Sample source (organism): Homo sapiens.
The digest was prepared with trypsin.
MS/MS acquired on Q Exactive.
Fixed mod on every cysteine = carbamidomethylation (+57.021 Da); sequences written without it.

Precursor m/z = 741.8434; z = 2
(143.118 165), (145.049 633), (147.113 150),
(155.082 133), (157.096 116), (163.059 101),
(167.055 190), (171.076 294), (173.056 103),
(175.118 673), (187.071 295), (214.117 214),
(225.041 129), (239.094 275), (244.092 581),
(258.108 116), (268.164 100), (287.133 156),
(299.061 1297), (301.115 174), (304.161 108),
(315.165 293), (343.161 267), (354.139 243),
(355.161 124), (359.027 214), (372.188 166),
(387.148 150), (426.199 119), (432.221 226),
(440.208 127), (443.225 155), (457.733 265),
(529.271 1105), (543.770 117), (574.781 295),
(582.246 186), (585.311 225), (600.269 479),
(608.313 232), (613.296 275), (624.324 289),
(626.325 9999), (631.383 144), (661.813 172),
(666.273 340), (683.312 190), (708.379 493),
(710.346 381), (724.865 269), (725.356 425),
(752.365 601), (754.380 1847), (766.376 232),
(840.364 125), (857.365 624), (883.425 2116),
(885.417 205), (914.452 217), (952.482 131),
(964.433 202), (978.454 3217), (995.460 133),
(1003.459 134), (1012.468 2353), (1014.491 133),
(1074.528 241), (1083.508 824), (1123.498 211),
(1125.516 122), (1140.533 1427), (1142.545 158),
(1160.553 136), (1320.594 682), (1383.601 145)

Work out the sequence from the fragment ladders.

Converting the precursor at m/z 741.8434 (2+) to neutral mass gives 1481.672 Da.

The y series goes from the C-terminus, and its starting value is water plus a proton (19.018):
y1 175.118: +156.100 = R
y2 304.161: +129.043 = E
y ion 432.221: +128.060 = a mass that would fit Q, or A + G
y ion 529.271: +97.050 = P
y ion 626.325: +97.054 = P
y ion 754.380: +128.055 = Q
y ion 883.425: +129.045 = E
y ion 1012.468: +129.043 = E
y ion 1083.508: +71.040 = A
y ion 1140.533: +57.025 = G
y ion 1383.601: +243.068 = a mass that would fit D + Q, or E + N
From the last y ion to the intact peptide (MH+): 99.08 = V

In the b series, reading runs from the N-terminus and begins at a proton (1.007):
b ion 157.096: +156.089 = a mass that would fit R, or G + V
b ion 214.117: +57.021 = G
b ion 343.161: +129.044 = E
b ion 600.269: +257.108 = a mass that would fit A + W, or E + Q
b ion 857.365: +257.096 = a mass that would fit C(+57.02) + P, or E + Q

From b 157.096, y 1383.601 and the neutral mass: 57.01 = G

Sequence with mass gaps: VGGEGAEEQPP[128.060 Da]ER.

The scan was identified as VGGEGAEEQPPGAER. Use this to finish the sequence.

GA weighs 128.059, for the gap of 128.060.
Total: 1481.675 Da calculated, 1481.672 Da from the precursor.

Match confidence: almost certain
Identified fragments: y1 175.118, y2 304.161, y4 432.221, y5 529.271, y6 626.325, y7 754.380, y8 883.425, y9 1012.468, y10 1083.508, y11 1140.533, y14 1383.601, b2 157.096, b3 214.117, b4 343.161, b7 600.269, b9 857.365, y2-NH3 287.133, y6-H2O 608.313, y11-NH3 1123.498, y14-H2O++ 683.312, b7-H2O 582.246, a4 315.165, internal PG 155.082, internal GE 187.071, internal GGE 244.092, internal EQ 258.108, internal GGEG 301.115, internal EQP 355.161, internal EEQ 387.148